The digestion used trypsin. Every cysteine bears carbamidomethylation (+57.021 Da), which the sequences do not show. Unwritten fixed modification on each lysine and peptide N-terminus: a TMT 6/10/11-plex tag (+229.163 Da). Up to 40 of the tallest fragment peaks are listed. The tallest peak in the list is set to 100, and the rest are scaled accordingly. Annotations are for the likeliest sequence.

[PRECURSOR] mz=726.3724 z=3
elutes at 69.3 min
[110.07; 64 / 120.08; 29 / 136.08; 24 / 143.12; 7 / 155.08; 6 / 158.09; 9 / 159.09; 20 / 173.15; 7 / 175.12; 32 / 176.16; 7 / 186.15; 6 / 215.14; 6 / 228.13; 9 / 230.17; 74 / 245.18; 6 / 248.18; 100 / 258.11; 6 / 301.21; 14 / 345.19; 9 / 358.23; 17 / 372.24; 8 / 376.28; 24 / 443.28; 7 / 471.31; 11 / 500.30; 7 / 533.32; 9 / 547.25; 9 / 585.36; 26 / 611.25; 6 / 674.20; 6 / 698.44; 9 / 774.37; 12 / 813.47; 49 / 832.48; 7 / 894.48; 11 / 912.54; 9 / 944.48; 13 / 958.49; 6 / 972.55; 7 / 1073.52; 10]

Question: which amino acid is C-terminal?
Arginine, symbol R.

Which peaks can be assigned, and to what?
* 175.12 = y(1) +R
* 611.25 = y(5)
* 358.23 = b(1) +Q
* 471.31 = b(2) +I
* 585.36 = b(3) +N
* 698.44 = b(4) +I
* 813.47 = b(5) +D
* 912.54 = b(6) +V
* 158.09 = y(1)-NH3
* 345.19 = y(3)-CH4SO
* 547.25 = y(5)-CH4SO
* 774.37 = y(7)-CH4SO
* 944.48 = y(9)-CH4SO
* 1073.52 = y(10)-CH4SO
* 230.17 = whole tag

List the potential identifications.
QINIDVQEGLNLSDSM(ox)R, probability 99%